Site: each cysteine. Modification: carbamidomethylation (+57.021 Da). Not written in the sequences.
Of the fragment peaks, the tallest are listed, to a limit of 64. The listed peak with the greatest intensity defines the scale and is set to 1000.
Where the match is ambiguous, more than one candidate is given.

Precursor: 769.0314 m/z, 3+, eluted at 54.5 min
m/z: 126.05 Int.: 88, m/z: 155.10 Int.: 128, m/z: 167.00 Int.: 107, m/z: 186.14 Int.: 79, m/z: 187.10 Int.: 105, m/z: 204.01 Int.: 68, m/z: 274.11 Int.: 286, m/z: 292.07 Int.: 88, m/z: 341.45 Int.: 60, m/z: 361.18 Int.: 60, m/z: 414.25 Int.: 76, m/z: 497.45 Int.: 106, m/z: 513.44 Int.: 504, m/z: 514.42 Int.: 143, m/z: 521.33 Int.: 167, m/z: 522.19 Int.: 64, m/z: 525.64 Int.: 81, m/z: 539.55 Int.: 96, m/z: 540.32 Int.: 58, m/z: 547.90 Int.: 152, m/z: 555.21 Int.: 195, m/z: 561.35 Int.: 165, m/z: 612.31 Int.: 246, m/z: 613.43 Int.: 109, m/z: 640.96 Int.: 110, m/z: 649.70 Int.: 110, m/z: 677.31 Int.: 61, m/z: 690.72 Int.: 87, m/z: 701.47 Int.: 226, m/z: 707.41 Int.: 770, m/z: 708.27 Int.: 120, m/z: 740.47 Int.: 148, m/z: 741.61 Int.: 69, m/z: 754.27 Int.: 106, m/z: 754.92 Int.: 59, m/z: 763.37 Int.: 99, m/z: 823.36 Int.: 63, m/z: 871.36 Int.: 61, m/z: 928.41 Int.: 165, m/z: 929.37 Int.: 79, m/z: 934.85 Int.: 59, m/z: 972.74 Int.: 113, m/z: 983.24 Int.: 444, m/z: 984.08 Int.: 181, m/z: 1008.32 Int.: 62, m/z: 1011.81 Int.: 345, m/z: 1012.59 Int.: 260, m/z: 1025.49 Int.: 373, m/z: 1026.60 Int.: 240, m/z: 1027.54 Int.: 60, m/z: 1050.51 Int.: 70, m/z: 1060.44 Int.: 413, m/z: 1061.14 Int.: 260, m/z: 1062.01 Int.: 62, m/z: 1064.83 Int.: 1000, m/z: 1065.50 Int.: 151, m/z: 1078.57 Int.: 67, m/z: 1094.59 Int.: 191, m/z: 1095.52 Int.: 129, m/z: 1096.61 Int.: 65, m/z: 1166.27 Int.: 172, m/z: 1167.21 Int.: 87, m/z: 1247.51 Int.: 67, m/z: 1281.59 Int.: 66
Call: GEPGPGGRP(ox)GFPGTPGMQGPPGER 55% or GEPGPGGRPGFP(ox)GTPGMQGPPGER 35% or GEPGP(ox)GGRPGFPGTPGMQGPPGER 5%
Organism: Homo sapiens | Neutral mass: 2304.072 Da
Annotation (first sequence): b2 187.10, y3 361.18, b11++ or y10++ 513.44, y5 555.21, y6 612.31, y6 M+1 613.43, y13++ or b14++ 640.96, y22+++ 707.41, y7 740.47, y7 M+1 741.61, prec-H2O+++ 763.37, y8 871.36, y9 928.41, y9 M+1 929.37, y20++ 983.24, y21++ 1011.81, y10 or b11 1025.49, y22++ 1060.44

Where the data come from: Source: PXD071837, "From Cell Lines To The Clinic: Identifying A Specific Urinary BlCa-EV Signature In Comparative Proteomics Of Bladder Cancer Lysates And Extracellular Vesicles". Organism: Homo sapiens. Digestion of the proteins employed trypsin. Instrument: Orbitrap Eclipse; fragmentation: HCD. Expect fragment mass errors of up to 0.5 m/z.